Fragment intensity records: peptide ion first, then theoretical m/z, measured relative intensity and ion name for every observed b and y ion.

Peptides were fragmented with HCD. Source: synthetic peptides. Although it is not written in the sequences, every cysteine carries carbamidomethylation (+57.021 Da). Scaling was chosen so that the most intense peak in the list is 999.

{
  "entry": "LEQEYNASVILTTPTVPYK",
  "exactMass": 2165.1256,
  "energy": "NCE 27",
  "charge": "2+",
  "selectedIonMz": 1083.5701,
  "mz_values": [147.113,243.134,310.176,371.193,407.229,500.235,506.297,607.345,663.298,704.398,777.341,805.445,848.378,906.493,935.411,962.507,1019.577,1034.479,1132.661,1147.563,1231.730,1260.647,1318.762,1361.695,1389.799,1503.842,1666.905,1795.948],
  "intensity_values": [40,80,50,150,999,170,50,10,90,490,70,210,140,230,40,10,300,60,390,60,130,30,280,10,140,180,100,40],
  "label": ["y1","b2","y2","b3","y3","b4","y4","y5","b5","y6","b6","y7","b7","y8","b8","y17++","y9","b9","y10","b10","y11","b11","y12","b12","y13","y14","y15","y16"]
}

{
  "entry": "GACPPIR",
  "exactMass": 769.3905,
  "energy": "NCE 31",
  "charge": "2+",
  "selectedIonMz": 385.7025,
  "mz_values": [129.066,175.119,241.658,288.203,289.096,321.673,385.256,482.309,642.339],
  "intensity_values": [120,190,130,20,80,40,470,999,160],
  "label": ["b2","y1","y4++","y2","b3","y5++","y3","y4","y5"]
}

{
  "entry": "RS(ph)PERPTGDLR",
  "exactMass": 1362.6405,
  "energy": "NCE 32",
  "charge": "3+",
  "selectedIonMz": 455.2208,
  "mz_values": [175.119,288.203,324.107,329.680,353.655,407.730,460.251,520.778,538.730,550.202,561.299,595.272,658.352],
  "intensity_values": [130,999,160,30,90,40,30,220,270,30,50,20,190],
  "label": ["y1","y2","b2","y6++","b5++","y7++","y4","y9++","b9++","b4","y5","b10++","y6"]
}

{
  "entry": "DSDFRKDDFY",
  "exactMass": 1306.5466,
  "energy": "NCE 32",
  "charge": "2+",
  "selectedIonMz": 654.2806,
  "mz_values": [182.081,203.066,318.093,329.150,375.182,432.696,465.162,490.209,495.738,553.251,563.744,596.767,621.263,687.298,749.358,843.400,864.385,979.412,990.468,1105.495,1126.480,1192.527],
  "intensity_values": [529,280,160,370,40,370,20,999,450,110,370,410,120,70,190,110,450,899,160,160,170,10],
  "label": ["y1","b2","b3","y2","b6++","b7++","b4","b8++","y7++","y8++","b9++","y9++","b5","y5","b6","y6","b7","b8","y7","y8","b9","y9"]
}

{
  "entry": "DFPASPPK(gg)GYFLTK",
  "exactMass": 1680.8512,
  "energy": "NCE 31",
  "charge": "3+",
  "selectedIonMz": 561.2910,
  "mz_values": [147.113,248.160,263.103,360.155,361.245,485.771,508.313,534.298,582.824,626.340,661.859,671.376,710.385,728.398,783.919,970.536,1067.588,1164.641,1251.673,1322.710],
  "intensity_values": [80,110,140,10,50,10,50,140,999,280,10,50,529,300,10,40,130,200,50,10],
  "label": ["y1","y2","b2","b3","y3","y7++","y4","y8++","y9++","y10++","y11++","y5","y12++","y6","y13++","y7","y8","y9","y10","y11"]
}

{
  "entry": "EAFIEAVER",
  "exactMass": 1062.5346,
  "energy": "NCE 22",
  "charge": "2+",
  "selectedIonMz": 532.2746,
  "mz_values": [175.119,201.087,304.162,348.155,358.701,403.230,432.235,461.239,467.753,474.267,590.282,603.310,661.319,716.394,863.462,934.499],
  "intensity_values": [40,190,130,190,110,160,240,60,10,470,30,999,10,350,240,10],
  "label": ["y1","b2","y2","b3","y6++","y3","y7++","b4","y8++","y4","b5","y5","b6","y6","y7","y8"]
}